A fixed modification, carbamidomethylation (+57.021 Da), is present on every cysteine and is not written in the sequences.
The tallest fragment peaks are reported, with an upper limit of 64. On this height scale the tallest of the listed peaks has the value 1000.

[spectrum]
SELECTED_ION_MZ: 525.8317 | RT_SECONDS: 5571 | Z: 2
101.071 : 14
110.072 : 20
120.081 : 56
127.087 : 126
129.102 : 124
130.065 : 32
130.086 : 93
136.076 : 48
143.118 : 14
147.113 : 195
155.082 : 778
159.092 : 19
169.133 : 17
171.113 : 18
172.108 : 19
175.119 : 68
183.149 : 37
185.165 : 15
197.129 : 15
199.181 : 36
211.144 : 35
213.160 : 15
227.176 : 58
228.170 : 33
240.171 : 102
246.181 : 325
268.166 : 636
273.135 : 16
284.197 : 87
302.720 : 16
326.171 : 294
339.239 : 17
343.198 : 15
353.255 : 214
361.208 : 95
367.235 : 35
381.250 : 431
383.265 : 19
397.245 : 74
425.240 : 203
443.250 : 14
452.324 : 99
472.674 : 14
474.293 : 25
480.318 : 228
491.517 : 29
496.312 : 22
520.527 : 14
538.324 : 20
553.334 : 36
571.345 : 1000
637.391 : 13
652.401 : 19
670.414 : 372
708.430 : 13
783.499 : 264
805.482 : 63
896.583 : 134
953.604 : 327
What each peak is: 147.11 -> y1 | 246.18 -> y2 | 361.21 -> y3 | 474.29 -> y4 | 571.35 -> y5 | 670.41 -> y6 | 783.50 -> y7 | 896.58 -> y8 | 953.60 -> y9 | 155.08 -> b2 | 268.17 -> b3 | 381.25 -> b4 | 480.32 -> b5 | 805.48 -> b8 | 129.10 -> y1-H2O | 130.09 -> y1-NH3 | 228.17 -> y2-H2O | 343.20 -> y3-H2O | 553.33 -> y5-H2O | 652.40 -> y6-H2O | 127.09 -> a2 | 240.17 -> a3 | 353.26 -> a4 | 452.32 -> a5 | 143.12 -> int GL-CO | 169.13 -> int VP-CO | 171.11 -> int GL | 183.15 -> int PL-CO | 185.17 -> int LV-CO | 197.13 -> int VP | 199.18 -> int LL-CO | 211.14 -> int PL | 213.16 -> int LV | 227.18 -> int LL | 284.20 -> int GLL | 326.17 -> int PLD | 383.27 -> int GLLV | 425.24 -> int VPLD
Proposed sequence: PGLLVPLDVK (0.99)
PTMs: none; Theoretical neutral mass: 1049.6485 Da; Error: +0.3 ppm; Protein: Keratin, type II cytoskeletal 80 (KRT80, Q6KB66); Order not fixed by the main ion series: none

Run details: Sample from Homo sapiens. Experimental condition: material: saliva; clinical group: healthy; fraction: 3. Which fragmentation method? HCD.